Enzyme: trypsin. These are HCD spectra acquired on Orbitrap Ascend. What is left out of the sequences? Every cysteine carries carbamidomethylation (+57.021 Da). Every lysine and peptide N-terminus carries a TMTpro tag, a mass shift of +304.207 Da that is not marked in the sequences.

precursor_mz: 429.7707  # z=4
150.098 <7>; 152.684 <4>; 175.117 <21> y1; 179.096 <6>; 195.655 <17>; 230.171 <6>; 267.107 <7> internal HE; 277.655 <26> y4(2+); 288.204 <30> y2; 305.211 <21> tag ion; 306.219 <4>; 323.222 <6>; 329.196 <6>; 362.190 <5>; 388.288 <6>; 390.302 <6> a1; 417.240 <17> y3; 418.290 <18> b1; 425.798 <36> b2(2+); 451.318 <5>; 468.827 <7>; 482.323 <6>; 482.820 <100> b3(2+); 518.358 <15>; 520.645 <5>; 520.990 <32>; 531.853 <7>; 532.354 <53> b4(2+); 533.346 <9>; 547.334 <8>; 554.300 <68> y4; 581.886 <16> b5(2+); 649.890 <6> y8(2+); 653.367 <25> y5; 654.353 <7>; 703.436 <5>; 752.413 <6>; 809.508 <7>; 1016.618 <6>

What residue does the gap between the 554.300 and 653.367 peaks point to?
Observed difference: 99.067. Matching residue: valine (V). Residue mass: 99.068.

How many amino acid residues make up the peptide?
The peptide has 9 residues.

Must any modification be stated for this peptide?
No.

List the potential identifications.
1. IKNVVHELR | secure, 99%

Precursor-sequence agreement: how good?
Error in ppm: -9.7 (calculated m/z 429.7749).

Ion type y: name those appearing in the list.
y1, y2, y3, y4, y5 and y8.

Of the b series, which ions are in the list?
b1, b2, b3, b4 and b5.